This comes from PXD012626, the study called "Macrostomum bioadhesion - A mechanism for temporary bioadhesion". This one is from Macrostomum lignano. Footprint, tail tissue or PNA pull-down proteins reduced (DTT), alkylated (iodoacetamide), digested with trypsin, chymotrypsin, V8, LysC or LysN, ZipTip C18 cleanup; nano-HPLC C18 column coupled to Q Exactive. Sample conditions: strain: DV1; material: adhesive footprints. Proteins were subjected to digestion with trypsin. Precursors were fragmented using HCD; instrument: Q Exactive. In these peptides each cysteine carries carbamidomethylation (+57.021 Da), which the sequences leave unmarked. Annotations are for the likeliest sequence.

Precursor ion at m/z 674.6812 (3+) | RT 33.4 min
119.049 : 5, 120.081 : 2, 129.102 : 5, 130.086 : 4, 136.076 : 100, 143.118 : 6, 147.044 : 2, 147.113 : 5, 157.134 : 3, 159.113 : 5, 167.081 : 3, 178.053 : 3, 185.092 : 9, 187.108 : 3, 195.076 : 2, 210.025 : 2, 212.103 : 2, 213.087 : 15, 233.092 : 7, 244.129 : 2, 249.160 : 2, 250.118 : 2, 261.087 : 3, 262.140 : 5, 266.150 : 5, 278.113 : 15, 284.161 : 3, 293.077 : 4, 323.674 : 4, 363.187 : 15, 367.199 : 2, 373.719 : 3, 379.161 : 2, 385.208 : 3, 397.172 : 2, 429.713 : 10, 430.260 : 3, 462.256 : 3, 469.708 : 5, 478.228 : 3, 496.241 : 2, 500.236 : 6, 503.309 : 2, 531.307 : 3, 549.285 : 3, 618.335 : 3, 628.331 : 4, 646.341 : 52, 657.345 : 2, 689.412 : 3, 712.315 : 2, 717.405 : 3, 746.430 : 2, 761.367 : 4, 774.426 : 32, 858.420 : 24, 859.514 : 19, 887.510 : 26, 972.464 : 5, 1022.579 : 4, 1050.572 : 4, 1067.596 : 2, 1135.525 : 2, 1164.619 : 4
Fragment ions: [(147.113, "y1"), (262.140, "y2"), (363.187, "y3"), (462.256, "y4"), (549.285, "y5"), (646.341, "y6"), (323.674, "y6^2"), (761.367, "y7"), (858.420, "y8"), (429.713, "y8^2"), (972.464, "y9"), (1135.525, "y10"), (531.307, "b5"), (618.335, "b6"), (717.405, "b7"), (774.426, "b8"), (887.510, "b9"), (1050.572, "b10"), (1164.619, "b11"), (129.102, "y1-H2O"), (130.086, "y1-NH3"), (244.129, "y2-H2O"), (628.331, "y6-H2O"), (503.309, "a5"), (689.412, "a7"), (746.430, "a8"), (859.514, "a9"), (1022.579, "a10"), (159.113, "int VS-CO"), (167.081, "int PS-H2O"), (185.092, "int PS"), (187.108, "int VS"), (212.103, "int NP"), (213.087, "int PD"), (250.118, "int YN-CO"), (266.150, "int PSV-H2O"), (278.113, "int YN"), (284.161, "int PSV"), (385.208, "int PSVT"), (397.172, "int PDPS"), (496.241, "int PDPSV"), (500.236, "int PSVTD"), (120.081, "imm(F)"), (136.076, "imm(Y)")]
Ranked matches: {"GARFVSVGIYNPDPSVTDK": 0.99}
PTMs: none
Elemental formula: C90H140N24O29
Monoisotopic mass: 2021.0218 Da
Error: -0.0 ppm
Share of listed intensity explained: 87%
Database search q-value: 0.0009
Precursor neutral mass: 2021.022 Da